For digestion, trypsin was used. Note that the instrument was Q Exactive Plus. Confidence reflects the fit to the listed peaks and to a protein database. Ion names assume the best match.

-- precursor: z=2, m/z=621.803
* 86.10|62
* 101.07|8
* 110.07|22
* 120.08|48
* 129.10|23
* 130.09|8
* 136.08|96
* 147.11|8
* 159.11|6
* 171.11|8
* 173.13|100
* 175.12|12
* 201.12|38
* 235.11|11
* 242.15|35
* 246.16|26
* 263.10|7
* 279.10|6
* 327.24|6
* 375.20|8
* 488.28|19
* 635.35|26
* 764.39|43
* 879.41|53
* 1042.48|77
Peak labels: 175.12 is y1; 246.16 is y2; 375.20 is y3; 488.28 is y4; 635.35 is y5; 764.39 is y6; 879.41 is y7; 1042.48 is y8; 201.12 is b2; 173.13 is a2; 279.10 is YD internal; 86.10 is imm(L/I); 120.08 is imm(F); 136.08 is imm(Y)
Candidate peptides:
1. SLYDEFLEAR	99%
Mods: none
Chemical formula: C56H83N13O19
Calculated monoisotopic mass: 1241.5928 Da
Bond coverage: 8 of 9
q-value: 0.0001
From protein: Eukaryotic translation initiation factor 3 subunit C (PBANKA_0604800, A0A509AGV6)
Precursor neutral mass: 1241.591 Da